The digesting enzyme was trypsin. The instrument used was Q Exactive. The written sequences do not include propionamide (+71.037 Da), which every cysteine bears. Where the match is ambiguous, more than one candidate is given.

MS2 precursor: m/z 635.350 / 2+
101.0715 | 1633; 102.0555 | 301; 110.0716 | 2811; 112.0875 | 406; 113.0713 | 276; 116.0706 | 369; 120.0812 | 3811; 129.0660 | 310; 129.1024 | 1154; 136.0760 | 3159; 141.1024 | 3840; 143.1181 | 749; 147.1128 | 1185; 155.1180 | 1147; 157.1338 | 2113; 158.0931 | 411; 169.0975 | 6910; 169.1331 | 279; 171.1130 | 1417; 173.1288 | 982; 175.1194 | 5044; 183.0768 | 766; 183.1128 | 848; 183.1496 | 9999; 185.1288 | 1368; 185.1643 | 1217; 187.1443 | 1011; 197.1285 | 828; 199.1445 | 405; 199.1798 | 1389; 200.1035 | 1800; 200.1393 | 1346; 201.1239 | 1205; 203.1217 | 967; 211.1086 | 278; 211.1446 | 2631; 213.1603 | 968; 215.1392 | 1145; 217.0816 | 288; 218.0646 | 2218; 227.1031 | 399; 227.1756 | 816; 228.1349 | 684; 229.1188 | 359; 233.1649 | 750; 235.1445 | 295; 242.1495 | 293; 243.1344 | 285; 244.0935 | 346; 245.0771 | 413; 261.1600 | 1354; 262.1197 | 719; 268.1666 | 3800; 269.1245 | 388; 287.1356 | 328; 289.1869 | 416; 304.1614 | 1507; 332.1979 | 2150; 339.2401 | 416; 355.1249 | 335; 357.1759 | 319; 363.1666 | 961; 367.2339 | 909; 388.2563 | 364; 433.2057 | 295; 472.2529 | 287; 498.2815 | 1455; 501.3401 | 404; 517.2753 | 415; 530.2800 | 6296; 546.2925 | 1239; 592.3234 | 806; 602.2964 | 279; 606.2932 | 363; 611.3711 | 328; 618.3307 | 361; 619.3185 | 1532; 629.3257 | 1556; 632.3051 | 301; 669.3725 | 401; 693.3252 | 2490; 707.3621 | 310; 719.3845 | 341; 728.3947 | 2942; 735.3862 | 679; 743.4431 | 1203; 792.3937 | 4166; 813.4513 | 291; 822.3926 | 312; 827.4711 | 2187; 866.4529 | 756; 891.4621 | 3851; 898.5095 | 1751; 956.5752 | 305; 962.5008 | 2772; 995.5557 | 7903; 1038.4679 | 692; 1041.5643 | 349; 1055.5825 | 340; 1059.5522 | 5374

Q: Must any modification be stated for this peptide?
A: Yes, report oxidation on M7.

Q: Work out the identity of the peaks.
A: 183.1496 -> a2, 995.5557 -> y9-64, 530.2800 -> y9(2+), 1059.5522 -> y9, 175.1194 -> y1, 792.3937 -> y6, 891.4621 -> y7, 268.1666 -> internal PAV, 728.3947 -> y6-64, 962.5008 -> y8, 211.1446 -> b2, 693.3252 -> y5, 629.3257 -> y5-64, 304.1614 -> y2, 498.2815 -> y9-64(2+), 546.2925 -> y4, 367.2339 -> internal PAVV, 158.0931 -> y1-17, 112.0875 -> immonium R-17, 287.1356 -> y2-17, 102.0555 -> immonium E, 433.2057 -> y3

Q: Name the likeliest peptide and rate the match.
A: PLPAVVM[Oxidation]LEER
Conf.: very strong